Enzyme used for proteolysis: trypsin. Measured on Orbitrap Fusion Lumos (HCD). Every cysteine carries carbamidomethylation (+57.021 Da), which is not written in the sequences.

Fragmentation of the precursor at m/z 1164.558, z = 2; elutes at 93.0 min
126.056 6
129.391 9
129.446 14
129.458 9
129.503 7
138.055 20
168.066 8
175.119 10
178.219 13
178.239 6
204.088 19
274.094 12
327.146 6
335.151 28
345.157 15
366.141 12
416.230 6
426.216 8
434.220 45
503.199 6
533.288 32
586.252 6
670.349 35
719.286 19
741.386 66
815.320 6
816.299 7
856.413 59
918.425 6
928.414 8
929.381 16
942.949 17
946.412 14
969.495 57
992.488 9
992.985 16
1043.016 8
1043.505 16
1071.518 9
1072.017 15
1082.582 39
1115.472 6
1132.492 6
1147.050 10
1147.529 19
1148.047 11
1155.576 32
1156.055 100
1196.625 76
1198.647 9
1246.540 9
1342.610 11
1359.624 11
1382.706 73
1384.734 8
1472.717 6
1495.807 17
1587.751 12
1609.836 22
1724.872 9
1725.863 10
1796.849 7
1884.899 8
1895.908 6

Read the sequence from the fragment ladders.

The neutral mass is 2327.101 Da for the 2+ precursor at m/z 1164.558.

Take water plus a proton (19.018) as the start and read the y series from the C-terminus:
y1 175.119: +156.101 = R
y2 335.151: +160.032 = C(+57.02)
y3 434.220: +99.069 = V
y4 533.288: +99.068 = V
y5 670.349: +137.061 = H
y6 741.386: +71.037 = A
y7 856.413: +115.027 = D
y8 969.495: +113.082 = L/I
y9 1082.582: +113.087 = L/I
y10 1196.625: +114.043 = N
y11 1382.706: +186.081 = W
y13 1609.836: +227.130 = a gap that may be A + R, or L/I + N, or Q + V (this step gives no order)
y14 1724.872: +115.036 = D
y15 1884.899: +160.027 = C(+57.02)
What is left from the last y ion to MH+: 443.21 = a stretch that the mass alone does not identify

b series from the N-terminal end, starting value H+ (1.007):
b ion 345.157: +344.150 = a stretch that the mass alone does not identify
b ion 719.286: +374.129 = a stretch that the mass alone does not identify
b ion 946.412: +227.126 = a gap that may be A + R, or L/I + N, or Q + V (this step gives no order)
b ion 1132.492: +186.080 = W
b ion 1246.540: +114.048 = N
b ion 1359.624: +113.084 = L/I
b ion 1472.717: +113.093 = L/I

Between the cleavages of b 345.157 and y 1884.899, by the precursor mass: 99.06 = V

Putting the steps together: [344.150 Da]VCD[227.126 Da]WNLLDAHVVCR. This is not a full sequence. L = Leu or Ile.

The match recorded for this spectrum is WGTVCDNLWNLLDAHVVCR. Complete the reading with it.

Gap 344.150 -> WGT (344.148)
Gap 227.126 -> NL (227.127)
The whole peptide comes to 2327.094 Da, against 2327.101 measured.

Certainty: 99%
Assignments: 175.119 -> y_1 | 335.151 -> y_2 | 434.220 -> y_3 | 533.288 -> y_4 | 670.349 -> y_5 | 741.386 -> y_6 | 856.413 -> y_7 | 969.495 -> y_8 | 1082.582 -> y_9 | 1196.625 -> y_10 | 1382.706 -> y_11 | 1609.836 -> y_13 | 1724.872 -> y_14 | 1884.899 -> y_15 | 942.949 -> y_15++ | 992.488 -> y_16++ | 1043.016 -> y_17++ | 1071.518 -> y_18++ | 345.157 -> b_3 | 719.286 -> b_6 | 946.412 -> b_8 | 1132.492 -> b_9 | 1246.540 -> b_10 | 1359.624 -> b_11 | 1472.717 -> b_12 | 327.146 -> b_3-H2O | 426.216 -> b_4-H2O | 586.252 -> b_5-H2O | 815.320 -> b_7-H2O | 816.299 -> b_7-NH3 | 929.381 -> b_8-NH3 | 1115.472 -> b_9-NH3 | 1156.055 -> parent-NH3++ | 992.985 -> y_16++ M+1 | 1072.017 -> y_18++ M+1 | 1725.863 -> y_14 M+1